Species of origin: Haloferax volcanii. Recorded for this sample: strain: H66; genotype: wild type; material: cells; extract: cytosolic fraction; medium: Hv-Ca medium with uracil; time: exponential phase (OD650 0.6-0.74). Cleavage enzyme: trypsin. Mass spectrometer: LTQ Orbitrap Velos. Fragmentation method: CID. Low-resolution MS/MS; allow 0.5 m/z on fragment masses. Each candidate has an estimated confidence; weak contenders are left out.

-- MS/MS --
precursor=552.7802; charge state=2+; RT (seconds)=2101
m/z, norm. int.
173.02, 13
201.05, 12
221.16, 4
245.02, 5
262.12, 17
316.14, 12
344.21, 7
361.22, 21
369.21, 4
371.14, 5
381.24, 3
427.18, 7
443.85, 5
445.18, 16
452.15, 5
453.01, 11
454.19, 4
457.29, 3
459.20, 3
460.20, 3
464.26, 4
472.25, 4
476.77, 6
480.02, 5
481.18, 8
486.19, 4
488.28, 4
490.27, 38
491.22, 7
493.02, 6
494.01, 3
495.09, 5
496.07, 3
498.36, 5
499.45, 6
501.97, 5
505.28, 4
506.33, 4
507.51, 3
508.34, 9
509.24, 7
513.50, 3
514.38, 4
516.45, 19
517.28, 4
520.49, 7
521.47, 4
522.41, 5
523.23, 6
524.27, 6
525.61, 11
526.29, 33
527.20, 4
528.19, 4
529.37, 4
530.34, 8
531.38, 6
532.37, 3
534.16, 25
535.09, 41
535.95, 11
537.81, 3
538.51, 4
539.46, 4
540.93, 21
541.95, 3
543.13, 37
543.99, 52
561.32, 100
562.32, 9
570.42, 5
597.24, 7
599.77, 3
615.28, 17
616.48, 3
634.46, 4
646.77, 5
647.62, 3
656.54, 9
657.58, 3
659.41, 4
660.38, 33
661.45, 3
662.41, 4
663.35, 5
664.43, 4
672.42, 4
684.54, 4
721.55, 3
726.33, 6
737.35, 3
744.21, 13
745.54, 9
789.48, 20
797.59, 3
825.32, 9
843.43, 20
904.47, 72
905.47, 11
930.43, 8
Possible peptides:
  SLDEVAEVSR	0.99
PTMs: none
Formula: C45H77N13O19
Monoisotopic mass: 1103.5459 Da
Precursor error: -0.0 ppm
Bonds covered: 8 of 9
From protein: Transcription initiation factor IIB (tfb5, D4GYB5)
Taxon: Haloferax volcanii
Order taken from the database: S1-L2
Fragment matches: 561.32 [y5]; 904.47 [y8]; 543.99 [p-H2O++]; 490.27 [y4]; 526.29 [b5-H2O]; 660.38 [y6]; 361.22 [y3]; 789.48 [y7]; 843.43 [b8]; 615.28 [b6]; 262.12 [y2]; 445.18 [b4]; 744.21 [b7]; 173.02 [a2]; 316.14 [b3]; 201.05 [b2]; 453.01 [y8++]; 905.47 [y8 isotope]; 562.32 [y5 isotope]; 825.32 [b8-H2O]; 930.43 [b9]; 597.24 [b6-H2O]; 344.21 [y3-NH3]; 427.18 [b4-H2O]; 491.22 [y4 isotope]; 726.33 [b7-H2O]; 472.25 [y4-H2O]; 527.20 [b5-H2O isotope]; 616.48 [b6 isotope]; 661.45 [y6 isotope]